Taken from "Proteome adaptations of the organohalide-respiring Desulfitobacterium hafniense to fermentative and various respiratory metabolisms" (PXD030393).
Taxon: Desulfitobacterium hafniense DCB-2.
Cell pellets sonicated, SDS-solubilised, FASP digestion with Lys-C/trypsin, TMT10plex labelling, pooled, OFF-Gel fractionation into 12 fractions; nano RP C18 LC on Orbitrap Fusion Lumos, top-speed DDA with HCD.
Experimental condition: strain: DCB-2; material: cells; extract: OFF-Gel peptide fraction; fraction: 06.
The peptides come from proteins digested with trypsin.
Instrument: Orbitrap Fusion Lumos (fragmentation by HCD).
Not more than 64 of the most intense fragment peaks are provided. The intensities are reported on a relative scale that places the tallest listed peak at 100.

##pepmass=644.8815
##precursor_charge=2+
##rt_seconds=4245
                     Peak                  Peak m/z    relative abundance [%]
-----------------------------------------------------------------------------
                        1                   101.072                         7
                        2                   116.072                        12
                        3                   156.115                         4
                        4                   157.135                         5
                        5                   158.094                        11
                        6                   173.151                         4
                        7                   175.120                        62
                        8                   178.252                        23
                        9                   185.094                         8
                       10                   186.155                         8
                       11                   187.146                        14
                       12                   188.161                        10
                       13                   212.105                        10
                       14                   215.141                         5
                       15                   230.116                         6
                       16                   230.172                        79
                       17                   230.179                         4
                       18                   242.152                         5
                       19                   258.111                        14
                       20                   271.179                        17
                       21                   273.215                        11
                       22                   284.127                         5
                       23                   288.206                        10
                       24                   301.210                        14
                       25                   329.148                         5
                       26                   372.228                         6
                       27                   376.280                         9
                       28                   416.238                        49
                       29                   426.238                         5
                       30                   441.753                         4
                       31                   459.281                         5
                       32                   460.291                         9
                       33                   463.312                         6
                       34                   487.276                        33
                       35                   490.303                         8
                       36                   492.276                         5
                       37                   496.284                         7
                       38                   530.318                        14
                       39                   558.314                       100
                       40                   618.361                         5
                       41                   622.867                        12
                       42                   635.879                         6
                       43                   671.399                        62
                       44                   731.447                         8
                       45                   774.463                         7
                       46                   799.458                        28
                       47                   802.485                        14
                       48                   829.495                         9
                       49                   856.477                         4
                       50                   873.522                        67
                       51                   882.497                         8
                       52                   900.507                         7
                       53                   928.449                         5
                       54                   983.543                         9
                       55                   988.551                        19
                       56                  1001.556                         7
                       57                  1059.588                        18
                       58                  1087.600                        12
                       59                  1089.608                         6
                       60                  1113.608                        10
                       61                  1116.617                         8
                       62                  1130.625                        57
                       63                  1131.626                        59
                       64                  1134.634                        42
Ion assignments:
ion	m/z
Imm-Q	101.072
y1-NH3	158.094
y1	175.120
internal TL-CO	187.146
internal QT-H2O	212.105
internal TL	215.141
internal QT	230.116
whole tag	230.172
internal IQ	242.152
internal DAA	258.111
y2-NH3	271.179
a1	273.215
y2	288.206
b1	301.210
y3-NH3	372.228
b2	416.238
a3	459.281
b3	487.276
y4	490.303
a4	530.318
b4	558.314
y5	618.361
parent-H2O^2	635.879
b5	671.399
y6	731.447
b6	799.458
y7	802.485
y8	873.522
b7-H2O	882.497
b7	900.507
b8-H2O	983.543
y9	988.551
b8	1001.556
Top candidate: (tmt)-ADAAIQTTLR
Assignment confidence: 0.99
Mods: a TMT 6/10/11-plex tag on the N-terminus | Calculated mass: 1287.7350 Da | Mass error: +10.5 ppm | Share of listed intensity explained: 65% | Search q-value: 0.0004 | Protein match: DUF401 family protein (Dhaf_2904, B8FYK4) | Organism: Desulfitobacterium hafniense | Measured neutral mass: 1287.748 Da | Residues whose order the peaks leave open: none